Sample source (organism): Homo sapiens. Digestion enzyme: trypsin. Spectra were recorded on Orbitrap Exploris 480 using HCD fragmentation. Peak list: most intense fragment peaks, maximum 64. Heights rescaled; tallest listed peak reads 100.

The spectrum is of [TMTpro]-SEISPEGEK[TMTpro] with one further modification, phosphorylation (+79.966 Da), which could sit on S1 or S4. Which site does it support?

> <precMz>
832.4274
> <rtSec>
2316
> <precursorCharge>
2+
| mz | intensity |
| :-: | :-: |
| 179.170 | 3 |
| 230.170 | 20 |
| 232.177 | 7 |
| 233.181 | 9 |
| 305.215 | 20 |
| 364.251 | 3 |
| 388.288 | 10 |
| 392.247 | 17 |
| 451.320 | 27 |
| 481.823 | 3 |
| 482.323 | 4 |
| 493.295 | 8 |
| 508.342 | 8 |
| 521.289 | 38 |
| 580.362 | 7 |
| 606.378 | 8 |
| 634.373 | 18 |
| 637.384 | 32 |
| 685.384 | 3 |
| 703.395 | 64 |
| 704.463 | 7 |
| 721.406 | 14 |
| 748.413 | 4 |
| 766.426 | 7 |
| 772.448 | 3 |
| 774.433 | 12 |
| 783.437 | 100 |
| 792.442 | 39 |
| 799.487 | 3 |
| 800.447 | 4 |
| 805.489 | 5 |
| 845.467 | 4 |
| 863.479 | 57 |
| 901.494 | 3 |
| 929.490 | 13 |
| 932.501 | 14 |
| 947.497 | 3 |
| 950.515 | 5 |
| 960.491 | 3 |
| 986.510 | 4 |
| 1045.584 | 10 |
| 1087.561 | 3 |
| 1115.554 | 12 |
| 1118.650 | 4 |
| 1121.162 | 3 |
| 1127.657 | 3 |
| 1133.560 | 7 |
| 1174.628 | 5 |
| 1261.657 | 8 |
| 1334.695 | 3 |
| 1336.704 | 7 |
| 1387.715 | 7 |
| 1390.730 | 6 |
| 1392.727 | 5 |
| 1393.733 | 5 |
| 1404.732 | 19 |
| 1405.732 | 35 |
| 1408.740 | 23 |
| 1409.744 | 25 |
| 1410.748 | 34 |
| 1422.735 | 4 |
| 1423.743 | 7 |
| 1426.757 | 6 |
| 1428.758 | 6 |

Putting the modification on S4 matches b(1)+ at 392.247, b(2)+ at 521.289 and b(3)+ at 634.373; putting it on S1 does not. The modification sits at S4, so the peptide is [TMTpro]-SEIS[Phospho]PEGEK[TMTpro].

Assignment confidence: near certain, 99%
Fragment ions:
451.320  y(1)+
580.362  y(2)+
637.384  y(3)+
766.426  y(4)+
863.479  y(5)+
392.247  b(1)+
521.289  b(2)+
634.373  b(3)+
748.413  y(4)-H2O+
845.467  y(5)-H2O+
932.501  y(6)-H3PO4+
1045.584  y(7)-H3PO4+
1174.628  y(8)-H3PO4+
703.395  b(4)-H3PO4+
800.447  b(5)-H3PO4+
929.490  b(6)-H3PO4+
986.510  b(7)-H3PO4+
1115.554  b(8)-H3PO4+
364.251  a(1)+
493.295  a(2)+
606.378  a(3)+
783.437  p-H3PO4++
305.215  intact tag